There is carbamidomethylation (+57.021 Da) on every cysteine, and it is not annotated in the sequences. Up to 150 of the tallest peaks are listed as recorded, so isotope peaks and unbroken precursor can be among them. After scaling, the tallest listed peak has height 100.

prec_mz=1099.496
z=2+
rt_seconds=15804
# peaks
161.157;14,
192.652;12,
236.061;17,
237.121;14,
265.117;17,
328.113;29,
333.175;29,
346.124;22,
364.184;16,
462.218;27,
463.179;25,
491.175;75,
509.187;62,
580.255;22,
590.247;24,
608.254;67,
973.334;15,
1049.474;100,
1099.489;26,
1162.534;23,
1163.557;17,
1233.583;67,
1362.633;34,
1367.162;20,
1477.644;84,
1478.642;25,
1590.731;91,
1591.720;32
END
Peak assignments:
m/z 333.175: y3 +GEK
m/z 462.218: y4 +E
m/z 1049.474: y9
m/z 1162.534: y10 +I
m/z 1233.583: y11 +A
m/z 1362.633: y12 +E
m/z 1477.644: y13 +D
m/z 1590.731: y14 +I
m/z 346.124: b3 +EDT
m/z 509.187: b4 +Y
m/z 608.254: b5 +V
m/z 328.113: b3-H2O
m/z 491.175: b4-H2O
m/z 590.247: b5-H2O
m/z 580.255: a5
m/z 1099.489: parent^2
m/z 237.121: int. TY-CO
m/z 265.117: int. TY
m/z 364.184: int. TYV
m/z 1478.642: y13 M+1
Sequence: EDTYVIDEAIDEETLEGEK
Confidence: 99%
Mods: none
Elemental formula: C93H144N20O41
Share of listed intensity explained: 85%
Cleavages seen: 10 of 18
Order not fixed by the main ion series: E1-T3, D11-L15, G17-K19

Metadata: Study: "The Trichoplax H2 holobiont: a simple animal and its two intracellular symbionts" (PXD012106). The sample was obtained from Trichoplax sp. H2. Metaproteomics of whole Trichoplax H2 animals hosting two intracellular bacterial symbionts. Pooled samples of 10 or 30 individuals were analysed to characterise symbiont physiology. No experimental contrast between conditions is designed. Conditions of this sample: material: whole animals. Proteolysis: trypsin. The mass spectrometer used was Q Exactive, with HCD as the fragmentation method.